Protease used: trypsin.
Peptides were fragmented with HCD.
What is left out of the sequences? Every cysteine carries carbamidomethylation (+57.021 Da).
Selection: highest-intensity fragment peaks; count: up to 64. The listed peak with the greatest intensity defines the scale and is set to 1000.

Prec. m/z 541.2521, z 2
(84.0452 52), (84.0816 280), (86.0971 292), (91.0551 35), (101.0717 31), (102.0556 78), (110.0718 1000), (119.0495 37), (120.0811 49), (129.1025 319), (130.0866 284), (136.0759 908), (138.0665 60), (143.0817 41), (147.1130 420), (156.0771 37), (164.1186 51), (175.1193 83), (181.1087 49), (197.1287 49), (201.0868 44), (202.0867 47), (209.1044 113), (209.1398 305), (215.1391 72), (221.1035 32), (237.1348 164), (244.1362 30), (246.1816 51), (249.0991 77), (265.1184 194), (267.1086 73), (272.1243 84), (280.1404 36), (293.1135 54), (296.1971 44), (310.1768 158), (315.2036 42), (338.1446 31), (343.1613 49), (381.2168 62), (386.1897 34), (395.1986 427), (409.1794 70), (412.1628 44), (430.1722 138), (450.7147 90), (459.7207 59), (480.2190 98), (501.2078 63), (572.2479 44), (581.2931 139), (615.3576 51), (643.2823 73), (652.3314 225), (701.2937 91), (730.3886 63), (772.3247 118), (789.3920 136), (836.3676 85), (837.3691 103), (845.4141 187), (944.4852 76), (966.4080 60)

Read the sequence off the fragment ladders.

With m/z 541.2521 and charge 2+, the precursor has a neutral mass of 1080.490 Da.

With water plus a proton (19.018) as the starting point, the y ladder from the C-terminus reads:
y1 147.1130: +128.0952 = K
y2 310.1768: +163.0638 = Y
y3 381.2168: +71.0400 = A
y5 581.2931: +200.0763 = a gap consistent with A + E
y6 652.3314: +71.0383 = A
y7 789.3920: +137.0606 = H
From the end of the y ladder to the whole peptide (MH+): 292.10 = a gap consistent with E + Y

b fragments, read from the N-terminus, starting with one proton (1.007):
b2 293.1135: +292.1062 = a gap consistent with E + Y
b3 430.1722: +137.0587 = H
b4 501.2078: +71.0356 = A
b5 572.2479: +71.0401 = A
b6 701.2937: +129.0458 = E
b7 772.3247: +71.0310 = A
From the end of the b ladder to the whole peptide (MH+, less water): 291.16 = a gap consistent with K + Y

Together the steps give <gap 292.1062>HAAEAYK, with each open stretch written as its mass.

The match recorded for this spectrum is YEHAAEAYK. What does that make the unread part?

YE weighs 292.106, for the gap of 292.1062.
The peptide's calculated mass is 1080.488 Da.

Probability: 0.99
Fragment ions:
- 84.0452: immonium E-H2O
- 84.0816: immonium K-NH3
- 102.0556: immonium E
- 110.0718: immonium H
- 129.1025: y1-H2O
- 130.0866: y1-NH3
- 136.0759: immonium Y
- 143.0817: int AA
- 147.1130: y1
- 181.1087: int HA-CO
- 201.0868: int AE
- 209.1044: int HA
- 249.0991: int EH-H2O
- 265.1184: a2
- 267.1086: int EH
- 272.1243: int AAE
- 280.1404: int HAA
- 293.1135: b2
- 310.1768: y2
- 338.1446: int EHA
- 343.1613: int AAEA
- 381.2168: y3
- 386.1897: y7-H2O^2+
- 395.1986: y7^2+
- 412.1628: b3-H2O
- 430.1722: b3
- 450.7147: y8-H2O^2+
- 459.7207: y8^2+
- 501.2078: b4
- 572.2479: b5
- 581.2931: y5
- 652.3314: y6
- 701.2937: b6
- 772.3247: b7
- 789.3920: y7